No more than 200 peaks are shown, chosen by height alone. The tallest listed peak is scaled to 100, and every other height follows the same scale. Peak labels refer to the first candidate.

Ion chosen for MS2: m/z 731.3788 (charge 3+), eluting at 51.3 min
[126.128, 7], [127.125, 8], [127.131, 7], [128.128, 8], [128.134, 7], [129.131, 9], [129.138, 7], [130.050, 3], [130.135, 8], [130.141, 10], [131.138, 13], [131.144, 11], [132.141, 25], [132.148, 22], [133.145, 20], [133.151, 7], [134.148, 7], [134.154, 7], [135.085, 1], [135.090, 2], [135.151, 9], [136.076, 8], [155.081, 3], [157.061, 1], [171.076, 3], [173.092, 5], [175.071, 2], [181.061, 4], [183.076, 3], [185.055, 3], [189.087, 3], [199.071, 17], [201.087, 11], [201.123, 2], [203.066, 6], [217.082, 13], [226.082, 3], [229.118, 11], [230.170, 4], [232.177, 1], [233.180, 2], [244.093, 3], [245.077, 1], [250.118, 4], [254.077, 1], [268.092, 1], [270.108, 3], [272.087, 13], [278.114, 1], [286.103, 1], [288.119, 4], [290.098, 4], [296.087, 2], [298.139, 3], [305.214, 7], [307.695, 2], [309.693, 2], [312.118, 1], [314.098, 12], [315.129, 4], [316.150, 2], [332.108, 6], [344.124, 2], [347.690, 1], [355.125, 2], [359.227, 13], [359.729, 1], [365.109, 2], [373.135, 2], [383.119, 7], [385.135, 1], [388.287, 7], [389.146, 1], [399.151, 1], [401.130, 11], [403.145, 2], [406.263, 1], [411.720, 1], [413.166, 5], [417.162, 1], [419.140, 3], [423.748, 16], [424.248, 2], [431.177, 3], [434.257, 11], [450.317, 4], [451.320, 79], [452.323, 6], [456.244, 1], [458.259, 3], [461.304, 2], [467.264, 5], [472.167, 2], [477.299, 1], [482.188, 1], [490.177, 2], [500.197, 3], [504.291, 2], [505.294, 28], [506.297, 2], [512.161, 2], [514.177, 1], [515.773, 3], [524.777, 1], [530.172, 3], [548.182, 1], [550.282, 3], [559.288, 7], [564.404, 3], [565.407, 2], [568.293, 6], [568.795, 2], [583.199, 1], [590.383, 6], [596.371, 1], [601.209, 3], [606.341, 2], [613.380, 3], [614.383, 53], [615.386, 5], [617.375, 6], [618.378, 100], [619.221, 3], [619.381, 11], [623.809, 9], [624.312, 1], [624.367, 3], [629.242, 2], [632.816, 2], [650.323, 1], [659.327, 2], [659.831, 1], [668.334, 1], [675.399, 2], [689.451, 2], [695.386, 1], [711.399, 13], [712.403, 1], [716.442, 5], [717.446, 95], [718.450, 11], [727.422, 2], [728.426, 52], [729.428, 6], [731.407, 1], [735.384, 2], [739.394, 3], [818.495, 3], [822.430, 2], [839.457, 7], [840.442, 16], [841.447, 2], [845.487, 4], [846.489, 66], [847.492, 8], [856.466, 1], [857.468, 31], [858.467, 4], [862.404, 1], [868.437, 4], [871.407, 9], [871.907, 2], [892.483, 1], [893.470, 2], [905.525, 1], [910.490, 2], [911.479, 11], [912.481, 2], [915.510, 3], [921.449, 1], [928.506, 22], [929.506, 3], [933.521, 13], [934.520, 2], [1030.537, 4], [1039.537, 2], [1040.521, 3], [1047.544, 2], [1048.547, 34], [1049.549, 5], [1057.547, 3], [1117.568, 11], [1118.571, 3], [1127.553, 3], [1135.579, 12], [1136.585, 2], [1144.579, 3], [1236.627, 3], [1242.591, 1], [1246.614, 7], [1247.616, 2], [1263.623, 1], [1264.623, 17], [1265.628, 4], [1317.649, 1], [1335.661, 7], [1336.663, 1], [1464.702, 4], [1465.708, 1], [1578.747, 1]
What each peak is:
m/z 451.320: y1 +K(tmtpro)
m/z 614.383: y2 +Y
m/z 307.695: y2^2
m/z 728.426: y3 +N
m/z 857.468: y4 +E
m/z 928.506: y5 +A
m/z 1057.547: y6 +E
m/z 1144.579: y7 +S
m/z 434.257: b1 +(tmtpro)-E
m/z 505.294: b2 +A
m/z 618.378: b3 +I
m/z 717.446: b4 +V
m/z 846.489: b5 +E
m/z 933.521: b6 +S
m/z 1048.547: b7 +D
m/z 1135.579: b8 +S
m/z 1264.623: b9 +E
m/z 1335.661: b10 +A
m/z 1464.702: b11 +E
m/z 1578.747: b12 +N
m/z 596.371: y2-18
m/z 711.399: y3-17
m/z 839.457: y4-18
m/z 840.442: y4-17
m/z 910.490: y5-18
m/z 911.479: y5-17
m/z 456.244: y5-17^2
m/z 1039.537: y6-18
m/z 1040.521: y6-17
m/z 1127.553: y7-17
m/z 1242.591: y8-17
m/z 915.510: b6-18
m/z 1030.537: b7-18
m/z 1117.568: b8-18
m/z 1246.614: b9-18
m/z 1317.649: b10-18
m/z 406.263: a1
m/z 477.299: a2
m/z 590.383: a3
m/z 689.451: a4
m/z 818.495: a5
m/z 905.525: a6
m/z 1236.627: a9
m/z 173.092: int(EA-28)
m/z 175.071: int(SD-28)
m/z 183.076: int(EA-18)
m/z 185.055: int(SD-18)
m/z 189.087: int(ES-28)
m/z 199.071: int(ES-18)
m/z 201.087: int(EA)
m/z 201.123: int(VE-28)
m/z 203.066: int(SD)
m/z 217.082: int(ES)
m/z 226.082: int(EN-18)
m/z 229.118: int(VE)
m/z 244.093: int(EN)
m/z 250.118: int(NY-28)
m/z 270.108: int(SEA-18)
m/z 272.087: int(SDS-18)
m/z 278.114: int(NY)
m/z 288.119: int(SEA)
m/z 290.098: int(SDS)
m/z 298.139: int(VES-18)
m/z 314.098: int(ESD-18)
m/z 315.129: int(AEN)
m/z 316.150: int(VES)
m/z 332.108: int(ESD)
m/z 403.145: int(DSEA)
m/z 417.162: int(SEAE)
m/z 419.140: int(ESDS)
m/z 431.177: int(VESD)
m/z 136.076: imm. Y
m/z 305.214: whole tag
m/z 126.128: reporter ion
m/z 127.125: reporter ion
m/z 127.131: reporter ion
m/z 128.128: reporter ion
m/z 128.134: reporter ion
m/z 129.131: reporter ion
m/z 129.138: reporter ion
m/z 130.135: reporter ion
m/z 130.141: reporter ion
m/z 131.138: reporter ion
m/z 131.144: reporter ion
m/z 132.141: reporter ion
m/z 132.148: reporter ion
m/z 133.145: reporter ion
m/z 133.151: reporter ion
m/z 134.148: reporter ion
m/z 134.154: reporter ion
m/z 135.151: reporter ion
m/z 452.323: y1 13C
m/z 506.297: b2 13C
m/z 615.386: y2 13C
m/z 619.381: b3 13C
m/z 712.403: y3-17 13C
m/z 718.450: b4 13C
m/z 729.428: y3 13C
m/z 841.447: y4-17 13C
m/z 847.492: b5 13C
m/z 858.467: y4 13C
m/z 912.481: y5-17 13C
m/z 929.506: y5 13C
m/z 934.520: b6 13C
m/z 1049.549: b7 13C
m/z 1118.571: b8-18 13C
m/z 1136.585: b8 13C
m/z 1247.616: b9-18 13C
m/z 1265.628: b9 13C
m/z 1336.663: b10 13C
m/z 1465.708: b11 13C
Leading candidate: (tmtpro)-EAIVESDSEAENYK(tmtpro), probability 99%
Modifications: a TMTpro tag on the N-terminus and a TMTpro tag on K14
Monoisotopic mass: 2191.1142 Da
Backbone bonds with an ion: 13 of 13
Source protein: Intermembrane lipid transfer protein VPS13A (Vps13a, Q5H8C4)
Taxon: Mus musculus
Residues whose order the peaks leave open: none

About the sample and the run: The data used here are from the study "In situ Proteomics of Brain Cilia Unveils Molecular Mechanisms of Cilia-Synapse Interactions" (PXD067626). The material is from Mus musculus. Sample conditions: extract: streptavidin-enriched biotinylated proteins; fraction: fraction 1. Peptides were produced with trypsin as the protease. Dissociation method: HCD.